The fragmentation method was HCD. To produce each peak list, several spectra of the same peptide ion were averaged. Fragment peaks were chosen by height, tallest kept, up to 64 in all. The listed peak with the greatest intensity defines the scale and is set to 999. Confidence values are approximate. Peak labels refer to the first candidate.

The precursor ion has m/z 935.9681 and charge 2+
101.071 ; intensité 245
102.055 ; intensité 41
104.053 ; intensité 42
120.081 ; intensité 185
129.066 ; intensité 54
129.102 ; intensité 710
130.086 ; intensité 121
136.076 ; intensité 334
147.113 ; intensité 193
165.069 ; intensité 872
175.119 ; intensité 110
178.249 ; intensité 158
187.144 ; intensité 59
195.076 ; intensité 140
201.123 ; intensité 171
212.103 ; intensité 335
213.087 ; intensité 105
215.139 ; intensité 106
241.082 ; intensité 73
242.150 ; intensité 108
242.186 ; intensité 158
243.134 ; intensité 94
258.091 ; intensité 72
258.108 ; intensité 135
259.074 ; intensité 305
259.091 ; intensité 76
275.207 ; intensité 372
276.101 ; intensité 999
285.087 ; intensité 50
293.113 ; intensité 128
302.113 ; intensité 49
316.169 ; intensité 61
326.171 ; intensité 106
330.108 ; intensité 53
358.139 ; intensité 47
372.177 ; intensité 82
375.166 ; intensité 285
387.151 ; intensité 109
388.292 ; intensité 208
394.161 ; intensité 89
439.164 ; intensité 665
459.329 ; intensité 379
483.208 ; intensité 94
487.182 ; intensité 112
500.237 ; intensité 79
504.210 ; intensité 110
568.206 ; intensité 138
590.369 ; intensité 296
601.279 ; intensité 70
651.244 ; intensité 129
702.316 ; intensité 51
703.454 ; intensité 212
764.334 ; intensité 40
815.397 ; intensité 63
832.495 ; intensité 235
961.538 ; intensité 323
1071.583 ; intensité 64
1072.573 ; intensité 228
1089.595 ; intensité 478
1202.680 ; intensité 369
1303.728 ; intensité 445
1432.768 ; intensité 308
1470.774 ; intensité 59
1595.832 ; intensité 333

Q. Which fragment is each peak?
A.
  147.11 y1
  275.21 y2
  388.29 y3
  459.33 y4
  590.37 y5
  703.45 y6
  832.50 y7
  961.54 y8
  1089.60 y9
  1202.68 y10
  1303.73 y11
  1432.77 y12
  1595.83 y13
  276.10 b2
  439.16 b3
  568.21 b4
  129.10 y1-H2O
  130.09 y1-NH3
  1071.58 y9-H2O
  1072.57 y9-NH3
  212.10 b2-CH4SO
  258.09 b2-H2O
  259.07 b2-NH3
  375.17 b3-CH4SO
  504.21 b4-CH4SO
  651.24 b5-H2O
  764.33 b6-H2O
  187.14 int. TL-CO
  215.14 int. TL
  241.08 int. EE-H2O
  242.15 int. LQ
  242.19 int. LK
  243.13 int. EL
  258.11 int. QE
  259.09 int. EE
  293.11 int. YE
  316.17 int. LMA
  372.18 int. EEL
  387.15 int. QEE
  394.16 int. YET
  500.24 int. LQEE
  101.07 imm Q
  102.06 imm E
  104.05 imm M
  136.08 imm Y

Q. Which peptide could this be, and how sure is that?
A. M(ox)QYETLQEELMALKK (confident)